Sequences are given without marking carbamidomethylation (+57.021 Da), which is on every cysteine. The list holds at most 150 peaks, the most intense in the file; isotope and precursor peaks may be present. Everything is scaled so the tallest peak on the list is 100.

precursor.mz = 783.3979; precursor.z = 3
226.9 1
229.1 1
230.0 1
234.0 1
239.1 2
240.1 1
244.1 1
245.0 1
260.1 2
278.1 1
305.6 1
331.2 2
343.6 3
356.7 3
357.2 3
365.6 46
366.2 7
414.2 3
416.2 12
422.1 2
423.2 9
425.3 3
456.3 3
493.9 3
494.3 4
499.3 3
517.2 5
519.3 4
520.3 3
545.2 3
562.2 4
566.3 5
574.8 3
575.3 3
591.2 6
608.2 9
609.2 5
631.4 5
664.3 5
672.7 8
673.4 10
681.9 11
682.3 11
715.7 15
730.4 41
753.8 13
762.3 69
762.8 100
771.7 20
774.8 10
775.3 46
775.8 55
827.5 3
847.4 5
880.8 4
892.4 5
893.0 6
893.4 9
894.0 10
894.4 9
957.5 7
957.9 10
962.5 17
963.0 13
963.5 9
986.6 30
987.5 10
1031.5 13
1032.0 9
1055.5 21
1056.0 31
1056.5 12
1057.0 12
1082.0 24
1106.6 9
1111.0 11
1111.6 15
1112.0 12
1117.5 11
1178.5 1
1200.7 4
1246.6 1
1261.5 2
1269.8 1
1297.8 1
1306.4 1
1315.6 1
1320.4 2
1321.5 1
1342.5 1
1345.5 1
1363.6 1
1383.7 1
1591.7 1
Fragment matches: 331.2 is y(3)+; 519.3 is y(5)+; 986.6 is y(9)+; 493.9 is y(9)++; 1200.7 is y(11)+; 894.0 is y(16)++; 962.5 is y(17)++; 1056.0 is y(18)++; 1106.6 is y(19)++; 425.3 is b(3)+; 562.2 is b(4)+; 517.2 is b(8)++; 574.8 is b(9)++; 682.3 is b(11)++; 730.4 is b(12)++; 987.5 is y(9)+ 13C
Possible identities: {"HTWHSVERDLTPELQGMLAK": "99%"}
Formula: C103H162N30O31S
Mass error: -1.0 ppm
Cleavages seen: 10 of 19
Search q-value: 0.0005
Source protein: Large ribosomal subunit protein uL30 (rpmD, A0A1E7YQP7)
Protein positions: 31-50
Protein's organism: Acidithiobacillus caldus
Precursor neutral mass: 2347.172 Da
Order not shown by the fragments: S5-R8, L10-T11, E13-Q15, G16-M17, L18-K20

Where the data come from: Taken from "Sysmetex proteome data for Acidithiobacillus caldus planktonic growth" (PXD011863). The sample material stems from Acidithiobacillus caldus. The sample: material: planktonic cells. For digestion, trypsin was used. The mass spectrometer was LTQ Orbitrap Elite. Fragment masses are of low resolution, good to about 0.5 m/z.